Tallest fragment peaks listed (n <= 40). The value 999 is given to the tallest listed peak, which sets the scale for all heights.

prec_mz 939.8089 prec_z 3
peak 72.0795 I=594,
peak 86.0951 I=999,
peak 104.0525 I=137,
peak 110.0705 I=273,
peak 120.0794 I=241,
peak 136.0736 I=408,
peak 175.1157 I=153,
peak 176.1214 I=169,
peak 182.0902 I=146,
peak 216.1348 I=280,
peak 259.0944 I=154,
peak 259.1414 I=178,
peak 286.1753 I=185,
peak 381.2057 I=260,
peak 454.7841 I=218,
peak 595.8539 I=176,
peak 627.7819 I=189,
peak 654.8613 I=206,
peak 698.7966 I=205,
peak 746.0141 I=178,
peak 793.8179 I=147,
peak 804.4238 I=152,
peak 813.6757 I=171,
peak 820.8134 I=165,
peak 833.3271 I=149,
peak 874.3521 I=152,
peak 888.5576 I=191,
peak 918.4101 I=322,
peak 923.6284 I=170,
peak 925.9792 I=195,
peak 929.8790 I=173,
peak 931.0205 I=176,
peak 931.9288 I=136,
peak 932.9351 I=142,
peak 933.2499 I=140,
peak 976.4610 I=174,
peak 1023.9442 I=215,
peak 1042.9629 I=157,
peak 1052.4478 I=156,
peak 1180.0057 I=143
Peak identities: 175.12 -> y1 +R, 454.78 -> y8 2+, 654.86 -> y12 2+, 804.42 -> y15 2+ +EGI, 698.80 -> b12 2+, 1023.94 -> b18 2+, 1052.45 -> b19 2+ +G, 72.08 -> Imm-V, 86.10 -> Imm-L/I, 110.07 -> Imm-H, 120.08 -> Imm-F, 136.07 -> Imm-Y
Suggested sequence: RDGDDELFYVEGIGEDVHGVTLLLR [90%]
Chemical formula: C124H193N33O42
Monoisotopic mass: 2816.3981 Da
Precursor error: +2.4 ppm
Share of listed intensity explained: 44%
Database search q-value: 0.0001
Neutral mass: 2816.405 Da
Stretches of unproven order: R1-V10, E11-G12, G14-V17, V20-L24

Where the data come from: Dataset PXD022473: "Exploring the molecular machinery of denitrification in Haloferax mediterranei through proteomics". Source organism: Haloferax mediterranei ATCC 33500. Recorded for this sample: strain: R-4 (ATCC 33500); material: membrane fraction (detergent micelles); genotype: wild type; treatment: anaerobic with 50 mM nitrate (denitrifying); time: 6 days anaerobic incubation; medium: 20% salt water with 0.5% yeast extract; extract: Triton X-100 solubilised membrane proteins; method: reversed-phase peptide LC, positive ESI QTOF, Auto MS/MS. The protease used was trypsin. Spectra were acquired by CID fragmentation.